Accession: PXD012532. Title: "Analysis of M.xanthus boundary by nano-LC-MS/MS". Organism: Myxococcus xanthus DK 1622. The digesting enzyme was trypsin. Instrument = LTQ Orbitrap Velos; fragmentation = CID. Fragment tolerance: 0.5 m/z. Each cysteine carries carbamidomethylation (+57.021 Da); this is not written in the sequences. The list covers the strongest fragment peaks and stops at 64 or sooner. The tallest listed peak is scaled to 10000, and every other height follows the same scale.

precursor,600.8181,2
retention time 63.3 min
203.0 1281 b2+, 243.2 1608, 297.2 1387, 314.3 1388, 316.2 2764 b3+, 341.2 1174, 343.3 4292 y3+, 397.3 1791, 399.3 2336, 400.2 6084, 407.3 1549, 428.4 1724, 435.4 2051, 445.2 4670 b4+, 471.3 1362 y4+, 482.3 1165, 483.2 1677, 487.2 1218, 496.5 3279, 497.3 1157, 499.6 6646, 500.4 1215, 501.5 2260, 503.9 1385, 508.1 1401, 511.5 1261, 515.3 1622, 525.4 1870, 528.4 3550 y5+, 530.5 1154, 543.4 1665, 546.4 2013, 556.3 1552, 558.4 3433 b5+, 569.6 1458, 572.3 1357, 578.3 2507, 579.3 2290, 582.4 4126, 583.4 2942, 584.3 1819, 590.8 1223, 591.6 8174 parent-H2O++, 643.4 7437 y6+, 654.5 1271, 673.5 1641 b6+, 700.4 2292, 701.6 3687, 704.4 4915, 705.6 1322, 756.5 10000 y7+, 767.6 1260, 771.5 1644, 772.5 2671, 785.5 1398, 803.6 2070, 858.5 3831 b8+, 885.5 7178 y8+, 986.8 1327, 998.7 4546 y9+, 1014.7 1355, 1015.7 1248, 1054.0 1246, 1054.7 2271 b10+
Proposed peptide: MALEIDGQPVK (0.99)
PTMs: none; Molecular formula: C52H89N13O17S; Calculated monoisotopic mass: 1199.6220 Da; Mass error: -0.3 ppm; Share of listed intensity explained: 40%; Bonds covered: 8 of 10; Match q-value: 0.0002; Order taken from the database: M1-A2, P9-V10